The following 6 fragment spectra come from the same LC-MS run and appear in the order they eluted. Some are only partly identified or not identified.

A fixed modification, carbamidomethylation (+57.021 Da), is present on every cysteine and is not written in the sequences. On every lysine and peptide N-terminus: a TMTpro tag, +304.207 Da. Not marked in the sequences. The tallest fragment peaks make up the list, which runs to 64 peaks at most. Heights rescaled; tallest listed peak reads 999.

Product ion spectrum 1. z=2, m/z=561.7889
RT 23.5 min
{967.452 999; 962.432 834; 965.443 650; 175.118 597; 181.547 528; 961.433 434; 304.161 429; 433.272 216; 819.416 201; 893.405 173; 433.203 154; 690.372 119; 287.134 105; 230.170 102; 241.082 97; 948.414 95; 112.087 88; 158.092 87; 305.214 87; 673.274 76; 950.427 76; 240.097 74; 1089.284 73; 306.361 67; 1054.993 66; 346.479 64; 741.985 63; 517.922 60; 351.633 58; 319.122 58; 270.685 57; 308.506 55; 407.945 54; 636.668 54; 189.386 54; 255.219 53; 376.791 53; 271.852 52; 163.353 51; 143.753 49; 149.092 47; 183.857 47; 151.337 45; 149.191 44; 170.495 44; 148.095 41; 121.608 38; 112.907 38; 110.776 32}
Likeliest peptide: none found

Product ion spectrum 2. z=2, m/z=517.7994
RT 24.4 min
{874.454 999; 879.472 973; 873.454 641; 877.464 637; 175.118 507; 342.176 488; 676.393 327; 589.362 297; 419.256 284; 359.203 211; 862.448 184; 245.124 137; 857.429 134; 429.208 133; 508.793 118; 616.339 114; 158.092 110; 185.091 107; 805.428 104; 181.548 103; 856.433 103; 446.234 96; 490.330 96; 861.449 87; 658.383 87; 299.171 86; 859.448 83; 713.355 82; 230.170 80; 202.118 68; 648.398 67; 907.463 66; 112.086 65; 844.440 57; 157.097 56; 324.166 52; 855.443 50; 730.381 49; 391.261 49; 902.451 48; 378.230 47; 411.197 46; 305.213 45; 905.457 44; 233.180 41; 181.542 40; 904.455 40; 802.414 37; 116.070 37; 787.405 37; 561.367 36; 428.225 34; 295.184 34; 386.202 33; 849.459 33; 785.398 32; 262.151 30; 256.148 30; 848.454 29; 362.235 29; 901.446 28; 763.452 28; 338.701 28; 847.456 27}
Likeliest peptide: NVASPSR
Certainty: 0.70
Other candidates: anything else - 0.30
Assigned peaks:
{874.454 999 (?); 879.472 973 (?); 873.454 641 (?); 877.464 637 (?); 175.118 507 (y(1)); 342.176 488 (y(3)-NH3); 676.393 327 (b(4)); 589.362 297 (b(3)); 419.256 284 (b(1)); 359.203 211 (y(3)); 862.448 184 (?); 245.124 137 (y(2)-NH3); 857.429 134 (?); 429.208 133 (y(4)-NH3); 508.793 118 (prec-H2O++); 616.339 114 (y(6)); 158.092 110 (y(1)-NH3); 185.091 107 (?); 805.428 104 (?); 181.548 103 (?); 856.433 103 (?); 446.234 96 (y(4)); 490.330 96 (a(2)); 861.449 87 (?); 658.383 87 (b(4)-H2O); 299.171 86 (?); 859.448 83 (?); 713.355 82 (?); 230.170 80 (?); 202.118 68 (?); 648.398 67 (a(4)); 907.463 66 (?); 112.086 65 (imm. R-NH3); 844.440 57 (?); 157.097 56 (?); 324.166 52 (?); 855.443 50 (?); 730.381 49 (?); 391.261 49 (a(1)); 902.451 48 (?); 378.230 47 (?); 411.197 46 (?); 305.213 45 (whole tag); 905.457 44 (?); 233.180 41 (?); 181.542 40 (?); 904.455 40 (?); 802.414 37 (?); 116.070 37 (?); 787.405 37 (?); 561.367 36 (a(3)); 428.225 34 (y(4)-H2O); 295.184 34 (?); 386.202 33 (?); 849.459 33 (?); 785.398 32 (?); 262.151 30 (y(2)); 256.148 30 (?); 848.454 29 (?); 362.235 29 (?); 901.446 28 (?); 763.452 28 (?); 338.701 28 (?); 847.456 27 (?)}

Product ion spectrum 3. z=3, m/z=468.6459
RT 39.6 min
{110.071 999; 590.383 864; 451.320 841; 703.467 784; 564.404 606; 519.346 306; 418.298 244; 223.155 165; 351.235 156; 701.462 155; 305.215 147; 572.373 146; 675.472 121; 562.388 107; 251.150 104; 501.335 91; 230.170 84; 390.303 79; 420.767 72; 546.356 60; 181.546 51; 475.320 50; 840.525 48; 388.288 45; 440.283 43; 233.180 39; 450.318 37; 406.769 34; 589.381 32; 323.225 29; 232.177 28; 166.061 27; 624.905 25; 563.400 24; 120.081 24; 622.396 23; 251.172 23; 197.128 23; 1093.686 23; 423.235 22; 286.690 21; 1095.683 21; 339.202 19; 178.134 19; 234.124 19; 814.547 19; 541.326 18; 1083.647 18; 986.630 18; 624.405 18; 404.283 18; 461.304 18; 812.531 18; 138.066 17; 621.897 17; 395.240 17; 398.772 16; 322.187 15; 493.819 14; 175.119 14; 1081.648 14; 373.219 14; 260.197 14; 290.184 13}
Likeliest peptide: IVSVHLK
Certainty: 0.35
Other candidates: anything else - 0.65
Assigned peaks:
{110.071 999 (imm. H); 590.383 864 (?); 451.320 841 (y(1)); 703.467 784 (b(4)); 564.404 606 (y(2)); 519.346 306 (?); 418.298 244 (b(1)); 223.155 165 (internal HL-CO); 351.235 156 (y(3)++); 701.462 155 (y(3)); 305.215 147 (whole tag); 572.373 146 (?); 675.472 121 (a(4)); 562.388 107 (?); 251.150 104 (internal HL); 501.335 91 (?); 230.170 84 (?); 390.303 79 (a(1)); 420.767 72 (b(5)++); 546.356 60 (?); 181.546 51 (?); 475.320 50 (?); 840.525 48 (b(5)); 388.288 45 (?); 440.283 43 (?); 233.180 39 (?); 450.318 37 (?); 406.769 34 (?); 589.381 32 (?); 323.225 29 (?); 232.177 28 (?); 166.061 27 (?); 624.905 25 (?); 563.400 24 (?); 120.081 24 (?); 622.396 23 (?); 251.172 23 (?); 197.128 23 (?); 1093.686 23 (?); 423.235 22 (internal VSVH); 286.690 21 (?); 1095.683 21 (?); 339.202 19 (?); 178.134 19 (?); 234.124 19 (?); 814.547 19 (?); 541.326 18 (?); 1083.647 18 (?); 986.630 18 (y(6)); 624.405 18 (?); 404.283 18 (?); 461.304 18 (?); 812.531 18 (a(5)); 138.066 17 (?); 621.897 17 (?); 395.240 17 (?); 398.772 16 (?); 322.187 15 (?); 493.819 14 (y(6)++); 175.119 14 (?); 1081.648 14 (?); 373.219 14 (?); 260.197 14 (?); 290.184 13 (?)}

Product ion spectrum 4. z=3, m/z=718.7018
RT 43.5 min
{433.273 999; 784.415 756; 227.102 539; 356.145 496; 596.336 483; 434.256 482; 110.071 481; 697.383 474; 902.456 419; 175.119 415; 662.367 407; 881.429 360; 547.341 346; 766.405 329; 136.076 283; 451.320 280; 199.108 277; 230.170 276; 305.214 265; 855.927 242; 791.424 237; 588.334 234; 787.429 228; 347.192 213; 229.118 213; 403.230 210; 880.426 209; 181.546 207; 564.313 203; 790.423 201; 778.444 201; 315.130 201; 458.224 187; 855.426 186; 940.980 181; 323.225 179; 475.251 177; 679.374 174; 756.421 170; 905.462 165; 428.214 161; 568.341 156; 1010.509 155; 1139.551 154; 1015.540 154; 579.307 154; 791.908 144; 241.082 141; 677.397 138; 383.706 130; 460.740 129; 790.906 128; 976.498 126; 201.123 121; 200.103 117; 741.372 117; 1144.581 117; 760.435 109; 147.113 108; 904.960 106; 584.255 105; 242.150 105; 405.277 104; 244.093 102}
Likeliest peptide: no peptide assigned

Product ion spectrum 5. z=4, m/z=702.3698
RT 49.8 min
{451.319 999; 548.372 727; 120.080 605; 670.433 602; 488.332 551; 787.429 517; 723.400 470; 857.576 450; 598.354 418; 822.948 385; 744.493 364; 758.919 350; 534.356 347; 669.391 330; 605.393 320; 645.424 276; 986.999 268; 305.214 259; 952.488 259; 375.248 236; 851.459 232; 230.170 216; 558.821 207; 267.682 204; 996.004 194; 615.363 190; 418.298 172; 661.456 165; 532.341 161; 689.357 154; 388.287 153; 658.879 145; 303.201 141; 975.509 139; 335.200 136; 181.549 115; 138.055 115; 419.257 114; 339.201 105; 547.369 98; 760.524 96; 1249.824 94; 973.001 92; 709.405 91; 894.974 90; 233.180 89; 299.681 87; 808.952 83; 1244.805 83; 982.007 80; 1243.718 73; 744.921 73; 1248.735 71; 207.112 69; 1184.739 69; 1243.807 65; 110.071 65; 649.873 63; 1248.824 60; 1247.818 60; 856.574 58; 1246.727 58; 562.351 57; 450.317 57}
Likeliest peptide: unidentified
Several fragments fit a peptide of similar m/z: NLIVIPK [z=2] - 451.32 y(1); 532.34 b(2); 548.37 y(2); 645.42 b(3); 661.46 y(3); 744.49 b(4); 760.52 y(4); 857.58 b(5)

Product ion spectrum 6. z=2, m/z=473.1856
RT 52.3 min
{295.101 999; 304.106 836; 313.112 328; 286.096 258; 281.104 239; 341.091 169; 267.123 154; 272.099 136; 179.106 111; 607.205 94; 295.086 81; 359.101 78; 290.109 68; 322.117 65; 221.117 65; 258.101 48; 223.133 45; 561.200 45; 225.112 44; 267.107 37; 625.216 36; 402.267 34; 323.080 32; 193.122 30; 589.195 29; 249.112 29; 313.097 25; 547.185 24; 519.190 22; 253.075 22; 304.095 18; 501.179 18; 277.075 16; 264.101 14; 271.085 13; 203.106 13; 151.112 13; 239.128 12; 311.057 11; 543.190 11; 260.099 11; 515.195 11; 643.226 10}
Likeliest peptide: unidentified

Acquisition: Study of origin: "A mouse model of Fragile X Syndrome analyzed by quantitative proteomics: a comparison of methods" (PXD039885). The sample was taken from Mus musculus. Recorded for this sample: material: cerebellum; tmt mix: wild type and Fmr1 knockout. The proteins had been digested by trypsin. Acquisition details: instrument Orbitrap Eclipse, fragmentation HCD.